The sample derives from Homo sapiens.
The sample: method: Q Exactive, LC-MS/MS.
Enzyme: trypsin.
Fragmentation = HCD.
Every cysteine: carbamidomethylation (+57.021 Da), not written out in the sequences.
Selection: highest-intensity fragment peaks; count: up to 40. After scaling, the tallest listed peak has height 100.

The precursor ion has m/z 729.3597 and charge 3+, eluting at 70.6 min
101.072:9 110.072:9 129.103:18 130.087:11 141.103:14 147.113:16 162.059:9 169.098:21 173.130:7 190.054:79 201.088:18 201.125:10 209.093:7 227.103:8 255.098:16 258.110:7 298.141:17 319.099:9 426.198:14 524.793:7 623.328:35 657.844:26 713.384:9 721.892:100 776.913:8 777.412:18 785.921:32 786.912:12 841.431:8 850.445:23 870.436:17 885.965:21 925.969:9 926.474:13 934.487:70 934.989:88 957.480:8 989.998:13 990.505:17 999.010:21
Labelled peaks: 147.113 is y1+ | 721.892 is y13++ | 785.921 is y14++ | 850.445 is y15++ | 885.965 is y16++ | 934.487 is y17++ | 623.328 is y17+++ | 999.010 is y18++ | 190.054 is b1+ | 319.099 is b2+ | 129.103 is y1-H2O+ | 130.087 is y1-NH3+ | 713.384 is y13-NH3++ | 776.913 is y14-H2O++ | 777.412 is y14-NH3++ | 841.431 is y15-H2O++ | 925.969 is y17-NH3++ | 989.998 is y18-H2O++ | 990.505 is y18-NH3++ | 255.098 is b2-CH4SO+ | 162.059 is a1+ | 141.103 is int. PA-CO | 169.098 is int. PA | 201.088 is int. AE | 209.093 is int. EP-H2O | 227.103 is int. EP | 258.110 is int. EQ | 298.141 is int. EPA | 426.198 is int. PAEQ | 101.072 is imm(Q) | 926.474 is y17-NH3++ 13C | 934.989 is y17++ 13C
Call: [+42.0106]-M[+15.9949]EPAEQPSELVSAEGRNRK - strong
Precursor mass error: +6.4 ppm
Explained intensity: 89%
Backbone bonds with an ion: 7 of 18
Protein: Guanine nucleotide exchange factor MSS4 (RABIF, P47224)
Position in protein: 1-19
Species: Homo sapiens
Residues the ladder does not order: P7-R18